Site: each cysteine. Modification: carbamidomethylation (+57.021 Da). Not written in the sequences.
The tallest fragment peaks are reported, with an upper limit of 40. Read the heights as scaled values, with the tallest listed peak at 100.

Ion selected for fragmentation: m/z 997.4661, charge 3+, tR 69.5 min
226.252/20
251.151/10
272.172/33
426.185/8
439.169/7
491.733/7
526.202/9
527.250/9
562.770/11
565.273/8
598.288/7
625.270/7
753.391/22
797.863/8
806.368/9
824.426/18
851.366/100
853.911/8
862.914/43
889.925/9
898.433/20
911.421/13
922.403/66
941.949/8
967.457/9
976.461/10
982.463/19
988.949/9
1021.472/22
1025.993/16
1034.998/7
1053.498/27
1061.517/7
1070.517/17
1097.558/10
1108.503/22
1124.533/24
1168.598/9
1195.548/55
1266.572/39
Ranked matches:
1. IHNAETSSAAAAASQSNLASSVAPEVSS(ph)PR: 0.95
Modifications: phosphorylation on S28
Molecular formula: C119H197N38O50P
Monoisotopic mass: 2989.3778 Da
Explained intensity: 88%
Precursor neutral mass: 2989.376 Da
Assigned peaks: 251.15 [b2]; 272.17 [y2]; 426.19 [y7^2]; 439.17 [y3]; 491.73 [b10^2]; 526.20 [y4]; 527.25 [b11^2]; 562.77 [b12^2]; 565.27 [b5]; 598.29 [b13^2]; 625.27 [y5]; 753.39 [y7-98]; 797.86 [b17-17^2]; 806.37 [b17^2]; 824.43 [y8-98]; 851.37 [y7]; 853.91 [b18-18^2]; 862.91 [b18^2]; 889.93 [b19-17^2]; 898.43 [b19^2]; 911.42 [b9]; 922.40 [y8]; 941.95 [b20^2]; 976.46 [b21-18^2]; 982.46 [b10]; 1021.47 [y9]; 1025.99 [b22-18^2]; 1035.00 [b22^2]; 1053.50 [b11]; 1061.52 [b23-18^2]; 1070.52 [b23^2]; 1097.56 [y11-98]; 1108.50 [y10]; 1124.53 [b12]; 1168.60 [y12-98]; 1266.57 [y12]

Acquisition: Sample organism: Arabidopsis thaliana. Recorded for this sample: strain: Col-0; genotype: wild type; material: root; treatment: abscisic acid (ABA); dose: 50 µM; time: 0 min; extract: phosphopeptide enrichment (HAMMOC). The peptides come from proteins digested with trypsin. Fragmentation by HCD; spectra measured on Q Exactive.